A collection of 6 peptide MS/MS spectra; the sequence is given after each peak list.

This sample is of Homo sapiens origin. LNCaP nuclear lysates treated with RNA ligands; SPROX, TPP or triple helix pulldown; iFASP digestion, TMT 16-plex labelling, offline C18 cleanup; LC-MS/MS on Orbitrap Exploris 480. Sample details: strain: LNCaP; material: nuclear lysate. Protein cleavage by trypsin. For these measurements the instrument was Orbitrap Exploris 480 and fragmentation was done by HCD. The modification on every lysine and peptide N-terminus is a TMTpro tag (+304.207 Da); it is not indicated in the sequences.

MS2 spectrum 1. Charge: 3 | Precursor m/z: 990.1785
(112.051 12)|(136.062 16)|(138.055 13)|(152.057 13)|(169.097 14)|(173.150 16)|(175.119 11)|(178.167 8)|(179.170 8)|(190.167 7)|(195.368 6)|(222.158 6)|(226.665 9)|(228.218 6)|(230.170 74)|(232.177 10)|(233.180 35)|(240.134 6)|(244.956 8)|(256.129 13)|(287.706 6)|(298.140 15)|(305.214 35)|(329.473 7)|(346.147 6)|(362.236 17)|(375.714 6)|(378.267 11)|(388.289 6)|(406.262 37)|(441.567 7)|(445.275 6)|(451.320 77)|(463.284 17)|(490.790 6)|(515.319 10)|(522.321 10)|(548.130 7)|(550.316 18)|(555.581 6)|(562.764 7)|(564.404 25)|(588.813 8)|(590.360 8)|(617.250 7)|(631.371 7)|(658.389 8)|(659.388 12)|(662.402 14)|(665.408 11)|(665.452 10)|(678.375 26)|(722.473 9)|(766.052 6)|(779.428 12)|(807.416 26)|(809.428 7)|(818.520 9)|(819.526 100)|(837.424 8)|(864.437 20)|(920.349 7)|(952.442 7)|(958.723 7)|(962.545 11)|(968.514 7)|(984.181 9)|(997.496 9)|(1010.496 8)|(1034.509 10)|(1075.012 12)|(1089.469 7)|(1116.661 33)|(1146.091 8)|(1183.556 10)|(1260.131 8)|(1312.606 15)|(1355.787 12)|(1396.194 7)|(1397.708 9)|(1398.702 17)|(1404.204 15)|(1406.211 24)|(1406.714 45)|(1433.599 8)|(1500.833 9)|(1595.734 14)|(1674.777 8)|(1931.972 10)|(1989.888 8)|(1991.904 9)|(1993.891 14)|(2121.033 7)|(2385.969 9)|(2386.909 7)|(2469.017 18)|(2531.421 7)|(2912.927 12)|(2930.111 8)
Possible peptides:
1) TGSQEGTSMEGSRPAAPAEPGTLK selected as M+1 (confident)
Matched intensity: 43%
Fragment annotation:
819.526  y5
451.320  y1
406.262  b1
305.214  tag ion
1116.661  y8
807.416  b5
678.375  b4
564.404  y2
864.437  b6
550.316  b3
463.284  b2
1312.606  b10
298.140  PAE internal
1595.734  b13-NH3
256.129  PGT internal
1075.012  b19^2
1355.787  y11
779.428  a5
378.267  a1
522.321  a3
1034.509  b8-H2O
665.452  y3
1183.556  b9
984.181  precursor-NH3^3
722.473  y4
1010.496  b18^2
445.275  b2-H2O
240.134  PAA internal

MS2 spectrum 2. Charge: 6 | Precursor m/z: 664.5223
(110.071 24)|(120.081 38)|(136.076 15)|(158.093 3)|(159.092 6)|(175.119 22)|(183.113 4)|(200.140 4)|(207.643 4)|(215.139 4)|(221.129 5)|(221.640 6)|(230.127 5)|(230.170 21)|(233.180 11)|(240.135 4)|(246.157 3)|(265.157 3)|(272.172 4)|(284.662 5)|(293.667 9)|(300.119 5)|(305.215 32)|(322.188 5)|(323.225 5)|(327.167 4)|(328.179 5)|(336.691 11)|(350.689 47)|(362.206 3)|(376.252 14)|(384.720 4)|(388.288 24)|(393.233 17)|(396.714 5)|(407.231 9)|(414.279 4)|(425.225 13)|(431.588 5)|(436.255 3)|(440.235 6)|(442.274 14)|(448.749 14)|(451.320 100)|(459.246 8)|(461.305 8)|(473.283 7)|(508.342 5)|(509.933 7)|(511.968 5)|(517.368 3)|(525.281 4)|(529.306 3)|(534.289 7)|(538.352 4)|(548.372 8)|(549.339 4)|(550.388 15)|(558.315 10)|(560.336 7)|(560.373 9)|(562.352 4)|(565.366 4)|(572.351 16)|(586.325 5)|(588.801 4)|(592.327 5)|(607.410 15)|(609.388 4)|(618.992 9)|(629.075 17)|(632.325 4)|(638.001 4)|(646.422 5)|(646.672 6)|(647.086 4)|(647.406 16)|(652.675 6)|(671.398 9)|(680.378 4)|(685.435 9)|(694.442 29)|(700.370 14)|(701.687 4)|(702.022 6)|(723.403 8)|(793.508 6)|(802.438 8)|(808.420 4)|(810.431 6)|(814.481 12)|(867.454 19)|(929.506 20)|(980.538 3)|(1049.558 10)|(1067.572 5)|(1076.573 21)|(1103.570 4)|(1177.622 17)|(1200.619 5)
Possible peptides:
1) ASEPAGGPRREDIVDTM(+15.99)VFKPSDVMLVHFR selected as M+1 (fairly confident)
Matched intensity: 22%
Fragment annotation:
120.081  immonium F
305.215  tag ion
110.071  immonium H
175.119  y1
376.252  b1
558.315  y4
618.992  b15^3
671.398  y5
459.246  y3
802.438  y6
509.933  b12^3
702.022  b17^3 isotope
652.675  b16^3
1200.619  y10
230.127  y3^2
322.188  y2
592.327  b3
701.687  b17^3
1103.570  y9
158.093  y1-NH3

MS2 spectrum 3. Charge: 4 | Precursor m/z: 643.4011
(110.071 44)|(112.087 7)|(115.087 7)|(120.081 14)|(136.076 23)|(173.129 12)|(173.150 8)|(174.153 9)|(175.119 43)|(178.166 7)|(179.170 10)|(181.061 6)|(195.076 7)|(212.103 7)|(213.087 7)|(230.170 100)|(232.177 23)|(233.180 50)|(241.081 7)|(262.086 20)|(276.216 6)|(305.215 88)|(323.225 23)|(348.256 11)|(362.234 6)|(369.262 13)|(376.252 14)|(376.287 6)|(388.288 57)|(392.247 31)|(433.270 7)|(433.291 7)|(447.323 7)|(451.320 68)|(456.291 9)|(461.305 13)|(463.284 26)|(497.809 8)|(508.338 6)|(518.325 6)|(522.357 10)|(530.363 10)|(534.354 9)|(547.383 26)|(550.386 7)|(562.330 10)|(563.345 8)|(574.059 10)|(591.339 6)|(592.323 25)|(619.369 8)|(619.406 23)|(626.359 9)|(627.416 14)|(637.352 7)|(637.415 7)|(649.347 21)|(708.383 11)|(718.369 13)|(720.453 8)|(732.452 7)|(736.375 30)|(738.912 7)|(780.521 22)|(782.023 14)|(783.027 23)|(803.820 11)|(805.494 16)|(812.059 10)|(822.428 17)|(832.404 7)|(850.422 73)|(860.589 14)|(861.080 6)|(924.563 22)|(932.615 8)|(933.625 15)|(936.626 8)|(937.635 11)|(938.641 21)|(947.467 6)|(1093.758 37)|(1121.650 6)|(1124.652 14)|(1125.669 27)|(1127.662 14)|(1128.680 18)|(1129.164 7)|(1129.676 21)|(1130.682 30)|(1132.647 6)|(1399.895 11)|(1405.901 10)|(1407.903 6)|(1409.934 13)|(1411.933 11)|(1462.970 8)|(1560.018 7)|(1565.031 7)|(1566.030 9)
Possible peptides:
1) SAEGSNPPKPLKK selected as M+1 (confident)
Matched intensity: 32%
Fragment annotation:
305.215  tag ion
850.422  b6
451.320  y1
1093.758  y4
392.247  b1
736.375  b5
463.284  b2
547.383  y4^2
592.323  b3
649.347  b4
822.428  a6
627.416  PPK internal
860.589  y7^2
718.369  b5-H2O
708.383  a5
574.059  y7^3
812.059  y6^2
832.404  b6-H2O
738.912  b9^2
947.467  b7

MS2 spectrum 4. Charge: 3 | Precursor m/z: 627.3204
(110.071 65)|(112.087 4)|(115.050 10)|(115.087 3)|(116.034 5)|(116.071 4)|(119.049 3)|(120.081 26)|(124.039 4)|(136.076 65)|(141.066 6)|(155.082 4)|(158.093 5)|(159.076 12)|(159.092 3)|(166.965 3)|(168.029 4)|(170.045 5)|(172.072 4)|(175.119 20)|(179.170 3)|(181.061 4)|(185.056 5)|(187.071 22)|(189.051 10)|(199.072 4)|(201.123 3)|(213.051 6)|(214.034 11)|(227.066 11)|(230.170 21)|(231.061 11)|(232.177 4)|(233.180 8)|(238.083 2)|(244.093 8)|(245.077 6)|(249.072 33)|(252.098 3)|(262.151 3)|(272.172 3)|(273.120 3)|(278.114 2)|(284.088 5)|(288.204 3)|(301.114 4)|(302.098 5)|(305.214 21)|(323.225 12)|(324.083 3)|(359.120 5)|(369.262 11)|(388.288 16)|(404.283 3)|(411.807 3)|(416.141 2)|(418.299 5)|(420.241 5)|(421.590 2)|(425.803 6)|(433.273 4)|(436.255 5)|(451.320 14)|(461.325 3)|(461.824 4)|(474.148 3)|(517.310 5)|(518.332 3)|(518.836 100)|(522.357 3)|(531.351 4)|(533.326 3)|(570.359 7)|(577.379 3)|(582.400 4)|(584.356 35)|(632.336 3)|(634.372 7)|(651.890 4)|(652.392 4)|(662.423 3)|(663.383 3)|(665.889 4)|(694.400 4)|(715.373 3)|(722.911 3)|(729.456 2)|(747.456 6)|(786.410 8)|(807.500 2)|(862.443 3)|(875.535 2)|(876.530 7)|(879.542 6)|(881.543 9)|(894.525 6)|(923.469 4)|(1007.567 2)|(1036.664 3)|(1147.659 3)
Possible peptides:
1) KLADMYGGGEDD selected as M+1 (confident)
Matched intensity: 40%
Fragment annotation:
518.836  b4^2
136.076  immonium Y
584.356  b5^2
249.072  y2
305.214  tag ion
231.061  y2-H2O
369.262  b1^2
244.093  GGE internal
425.803  b2^2
302.098  GED internal
359.120  GGED internal
284.088  GED-H2O internal
116.034  y1-H2O
301.114  GGGE internal
665.889  b6^2
694.400  b7^2
172.072  GGG internal
461.824  b3^2 isotope
722.911  b8^2
1036.664  b4
461.325  b3^2
474.148  y5-H2O
278.114  YGG internal

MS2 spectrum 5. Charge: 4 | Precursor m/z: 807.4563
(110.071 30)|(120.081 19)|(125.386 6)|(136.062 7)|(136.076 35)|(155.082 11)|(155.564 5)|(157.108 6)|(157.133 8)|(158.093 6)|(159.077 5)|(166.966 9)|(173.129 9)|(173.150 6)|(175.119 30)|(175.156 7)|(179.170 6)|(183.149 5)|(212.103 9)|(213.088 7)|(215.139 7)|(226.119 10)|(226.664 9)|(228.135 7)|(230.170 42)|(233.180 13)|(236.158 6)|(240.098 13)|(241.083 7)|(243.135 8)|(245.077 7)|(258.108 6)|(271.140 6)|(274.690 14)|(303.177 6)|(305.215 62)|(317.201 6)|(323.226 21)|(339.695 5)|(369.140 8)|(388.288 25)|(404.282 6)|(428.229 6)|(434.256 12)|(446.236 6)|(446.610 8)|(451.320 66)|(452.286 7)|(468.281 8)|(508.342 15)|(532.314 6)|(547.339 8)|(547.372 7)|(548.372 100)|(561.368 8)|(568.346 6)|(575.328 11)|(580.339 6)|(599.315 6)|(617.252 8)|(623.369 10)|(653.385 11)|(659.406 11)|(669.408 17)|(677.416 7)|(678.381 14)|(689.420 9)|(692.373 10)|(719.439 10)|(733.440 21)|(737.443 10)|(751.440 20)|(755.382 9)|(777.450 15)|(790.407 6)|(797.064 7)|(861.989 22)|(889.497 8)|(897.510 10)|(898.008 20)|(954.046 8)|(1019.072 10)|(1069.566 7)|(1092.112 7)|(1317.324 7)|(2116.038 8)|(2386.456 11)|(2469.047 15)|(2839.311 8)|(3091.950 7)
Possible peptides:
1) ELMVQKQQEALEEQAALEPK selected as M+2 (fairly confident)
Matched intensity: 36%
Fragment annotation:
548.372  y2
451.320  y1
305.215  tag ion
861.989  b9^2
733.440  b7^2
898.008  b10^2 isotope
669.408  b6^2
777.450  b4
274.690  y2^2
678.381  b3
434.256  b1
659.406  y3-H2O
897.510  b10^2
547.339  b2
954.046  b11^2
677.416  y3
271.140  QAA internal

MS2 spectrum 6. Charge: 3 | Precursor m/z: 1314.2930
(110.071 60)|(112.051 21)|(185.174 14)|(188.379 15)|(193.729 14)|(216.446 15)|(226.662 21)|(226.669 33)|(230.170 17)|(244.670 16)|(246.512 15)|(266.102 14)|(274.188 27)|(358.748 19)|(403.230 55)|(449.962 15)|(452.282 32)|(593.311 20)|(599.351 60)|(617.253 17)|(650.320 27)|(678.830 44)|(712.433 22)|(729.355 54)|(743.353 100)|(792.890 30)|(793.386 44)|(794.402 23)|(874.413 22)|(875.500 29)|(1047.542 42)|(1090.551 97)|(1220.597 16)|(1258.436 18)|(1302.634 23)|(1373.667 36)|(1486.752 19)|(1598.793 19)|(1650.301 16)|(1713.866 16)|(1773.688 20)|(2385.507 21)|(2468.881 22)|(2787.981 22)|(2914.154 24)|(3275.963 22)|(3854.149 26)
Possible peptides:
1) FFLYGDHDGEVYATGGEVQIAM(+15.99)EPQALYDEVR selected as M+1 (fairly confident)
Matched intensity: 58%
Fragment annotation:
743.353  b10^2
1090.551  y9
599.351  b2
110.071  immonium H
403.230  y3
793.386  b11^2 isotope
678.830  b9^2
1047.542  b6
1373.667  y12-CH4SO
452.282  b1
792.890  b11^2
875.500  b4
650.320  b8^2
274.188  y2
1302.634  y11-CH4SO
794.402  y6
874.413  b12^2
712.433  b3
1486.752  y13-CH4SO